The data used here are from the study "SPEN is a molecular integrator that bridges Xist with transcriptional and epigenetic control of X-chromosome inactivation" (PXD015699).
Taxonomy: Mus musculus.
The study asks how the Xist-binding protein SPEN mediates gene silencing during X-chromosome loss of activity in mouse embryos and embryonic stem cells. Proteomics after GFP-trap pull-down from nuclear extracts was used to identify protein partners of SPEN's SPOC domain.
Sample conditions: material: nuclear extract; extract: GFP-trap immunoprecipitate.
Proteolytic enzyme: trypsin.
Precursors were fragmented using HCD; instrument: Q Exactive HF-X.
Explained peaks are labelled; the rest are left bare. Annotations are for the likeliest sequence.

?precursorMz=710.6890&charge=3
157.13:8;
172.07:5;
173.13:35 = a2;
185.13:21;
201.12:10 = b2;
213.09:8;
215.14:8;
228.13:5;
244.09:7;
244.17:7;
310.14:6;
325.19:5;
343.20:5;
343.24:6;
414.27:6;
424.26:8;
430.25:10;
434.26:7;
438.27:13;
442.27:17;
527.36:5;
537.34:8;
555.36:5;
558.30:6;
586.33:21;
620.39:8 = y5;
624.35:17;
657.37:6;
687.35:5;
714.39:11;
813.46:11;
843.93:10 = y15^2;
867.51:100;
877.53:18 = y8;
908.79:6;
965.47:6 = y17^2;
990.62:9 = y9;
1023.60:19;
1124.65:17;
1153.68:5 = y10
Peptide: SLNEASMDEYLGSLGLFRK (90%)
Mods: none; Molecular formula: C93H148N24O31S; Calculated monoisotopic mass: 2129.0463 Da; Error: -0.5 ppm; Share of listed intensity explained: 21%; Cleavages seen: 6 of 18; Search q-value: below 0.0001; From protein: UDP-N-acetylglucosamine transferase subunit ALG13 (Alg13, Q9D8C3); Protein positions: 210-228; Organism: Mus musculus; Precursor neutral mass: 2129.045 Da; Order taken from the database: S1-L2, N3-E4, A5-E9, G12-L14, G15-K19